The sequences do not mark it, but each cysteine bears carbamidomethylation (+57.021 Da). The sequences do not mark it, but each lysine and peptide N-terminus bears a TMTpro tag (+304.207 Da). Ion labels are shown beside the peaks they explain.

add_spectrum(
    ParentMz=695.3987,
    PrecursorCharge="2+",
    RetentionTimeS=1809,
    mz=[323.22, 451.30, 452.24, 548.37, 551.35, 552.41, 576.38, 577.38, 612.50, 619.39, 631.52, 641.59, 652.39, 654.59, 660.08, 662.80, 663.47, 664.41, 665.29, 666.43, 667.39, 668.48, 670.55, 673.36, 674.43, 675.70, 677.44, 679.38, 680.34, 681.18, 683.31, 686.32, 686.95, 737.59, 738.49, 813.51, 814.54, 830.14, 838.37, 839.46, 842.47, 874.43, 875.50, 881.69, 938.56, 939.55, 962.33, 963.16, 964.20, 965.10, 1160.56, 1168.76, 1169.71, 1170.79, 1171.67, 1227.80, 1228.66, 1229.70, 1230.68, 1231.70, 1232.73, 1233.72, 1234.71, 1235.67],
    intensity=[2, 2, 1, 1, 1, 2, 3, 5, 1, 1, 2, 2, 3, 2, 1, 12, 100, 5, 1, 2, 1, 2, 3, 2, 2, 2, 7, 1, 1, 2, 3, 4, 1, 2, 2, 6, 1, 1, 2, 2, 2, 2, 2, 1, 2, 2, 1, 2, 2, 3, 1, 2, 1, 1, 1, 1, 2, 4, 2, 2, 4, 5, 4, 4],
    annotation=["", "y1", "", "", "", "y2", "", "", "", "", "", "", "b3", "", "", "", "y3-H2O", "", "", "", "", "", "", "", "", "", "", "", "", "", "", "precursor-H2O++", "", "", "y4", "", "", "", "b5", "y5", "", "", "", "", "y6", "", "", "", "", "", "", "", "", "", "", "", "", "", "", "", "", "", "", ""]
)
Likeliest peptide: M[Oxidation]VTGETK
Probability: 99%
Modified residues: oxidation on M1 | Calculated mass: 1388.7830 Da | Precursor error: -0.1 ppm | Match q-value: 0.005 | Protein: Synaptic vesicle membrane protein VAT-1 homolog-like (VAT1L, Q9HCJ6) | Position in protein: 280-286 | Organism: Homo sapiens | Observed mass: 1388.783 Da | Cleavage: one end was not made by the enzyme

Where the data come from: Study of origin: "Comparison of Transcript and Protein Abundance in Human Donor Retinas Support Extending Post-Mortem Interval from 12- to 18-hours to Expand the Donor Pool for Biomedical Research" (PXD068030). Organism(s): Homo sapiens. Experimental condition: material: retina (macular punch inferior to fovea); mixed in multiplex: post-mortem interval 12 h and 18 h, 7 donors; fraction: high pH fraction 27% acetonitrile. Proteins were digested with trypsin. Note that the data were acquired on Orbitrap Eclipse with CID fragmentation. MS2 resolution: low (0.5 m/z tolerance).